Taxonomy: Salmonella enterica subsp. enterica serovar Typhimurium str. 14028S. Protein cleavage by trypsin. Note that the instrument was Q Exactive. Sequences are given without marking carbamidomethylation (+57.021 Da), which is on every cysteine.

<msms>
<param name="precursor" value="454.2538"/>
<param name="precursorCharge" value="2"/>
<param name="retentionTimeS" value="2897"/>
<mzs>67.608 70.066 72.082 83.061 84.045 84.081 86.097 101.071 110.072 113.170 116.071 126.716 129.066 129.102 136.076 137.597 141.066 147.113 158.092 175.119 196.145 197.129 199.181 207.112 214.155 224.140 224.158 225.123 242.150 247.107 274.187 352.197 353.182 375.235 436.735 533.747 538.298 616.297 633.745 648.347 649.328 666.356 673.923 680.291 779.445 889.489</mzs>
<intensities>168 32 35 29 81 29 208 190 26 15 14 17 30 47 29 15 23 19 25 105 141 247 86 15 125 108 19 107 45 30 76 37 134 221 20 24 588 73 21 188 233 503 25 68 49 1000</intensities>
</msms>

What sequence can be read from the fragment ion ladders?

Converting the precursor at m/z 454.2538 (2+) to neutral mass gives 906.493 Da.

y series, read from the C-terminus, beginning at water plus a proton (19.018):
y1 175.119: +156.101 = R
y2 274.187: +99.068 = V
y3 375.235: +101.048 = T
y4 538.298: +163.063 = Y
y5 666.356: +128.058 = Q
y6 779.445: +113.089 = L/I
MH+ minus the last y ion: 128.06 = Q

Calculated mass 906.492 Da; matched peptide QLQYTVR. Telling L from I takes more than these masses.

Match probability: 99%
Fragment assignments: 72.082 is immonium V, 84.045 is immonium Q-NH3, 86.097 is immonium L/I, 101.071 is a1, 136.076 is immonium Y, 158.092 is y1-NH3, 175.119 is y1, 214.155 is a2, 224.140 is b2-H2O, 225.123 is b2-NH3, 242.150 is b2, 274.187 is y2, 352.197 is b3-H2O, 353.182 is b3-NH3, 375.235 is y3, 538.298 is y4, 648.347 is y5-H2O, 649.328 is y5-NH3, 666.356 is y5, 779.445 is y6